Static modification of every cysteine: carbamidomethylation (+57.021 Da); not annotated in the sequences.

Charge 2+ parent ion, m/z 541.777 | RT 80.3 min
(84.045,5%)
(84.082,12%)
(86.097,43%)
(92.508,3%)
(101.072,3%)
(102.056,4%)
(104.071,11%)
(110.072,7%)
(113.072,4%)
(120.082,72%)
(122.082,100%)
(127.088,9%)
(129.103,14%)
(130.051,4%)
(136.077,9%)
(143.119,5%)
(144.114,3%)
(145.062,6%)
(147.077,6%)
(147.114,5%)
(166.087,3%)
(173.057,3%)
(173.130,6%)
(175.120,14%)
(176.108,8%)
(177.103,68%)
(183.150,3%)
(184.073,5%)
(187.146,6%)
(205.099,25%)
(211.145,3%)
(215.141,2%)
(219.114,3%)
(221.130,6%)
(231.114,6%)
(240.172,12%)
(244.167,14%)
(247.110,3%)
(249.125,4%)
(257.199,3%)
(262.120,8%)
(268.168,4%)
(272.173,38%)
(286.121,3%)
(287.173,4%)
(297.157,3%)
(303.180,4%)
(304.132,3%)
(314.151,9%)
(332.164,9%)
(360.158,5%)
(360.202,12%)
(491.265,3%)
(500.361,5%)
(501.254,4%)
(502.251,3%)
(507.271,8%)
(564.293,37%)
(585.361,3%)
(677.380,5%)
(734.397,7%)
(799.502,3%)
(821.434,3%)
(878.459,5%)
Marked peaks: 175.120: y1 | 303.180: y3 | 360.202: y4 | 507.271: y5 | 564.293: y6 | 677.380: y7 | 734.397: y8 | 821.434: y9 | 878.459: y10 | 205.099: b2 | 262.120: b3 | 501.254: b6-H2O | 177.103: a2 | 145.062: internal GS | 86.097: immonium L/I | 120.082: immonium F
Proposed sequence: GFGSGLGFGGAR
Match confidence: secure
Explained intensity: 45%
Bonds covered: 9 of 11
Precursor neutral mass: 1081.539 Da
Residues whose order the peaks leave open: G1-F2, G10-A11

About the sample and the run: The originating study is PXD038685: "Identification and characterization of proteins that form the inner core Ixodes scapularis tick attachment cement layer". The study's record names Ixodes scapularis and Oryctolagus cuniculus. The study identifies proteins forming the inner core layer of Ixodes scapularis attachment cement, aiming to find targets whose disruption would prevent tick feeding. Cement was isolated by laser-capture microdissection from cryosections of rabbit skin biopsies at sites where adult female ticks had been attached for 6 h or 24 h, and proteins were identified by LC-MS/MS, with unfed tick mouthparts used for comparison. Laser-captured cement from skin cryosections extracted in urea buffer, reduced (TCEP), alkylated (iodoacetamide), trypsin-digested in solution; nanoflow reversed-phase C18 LC-MS/MS on Easy NanoLC II with Q Exactive, searched against tick and rabbit proteins. Sample details: extract: urea protein extract, trypsin digest. The protease used was trypsin. Spectra were acquired on Q Exactive HF.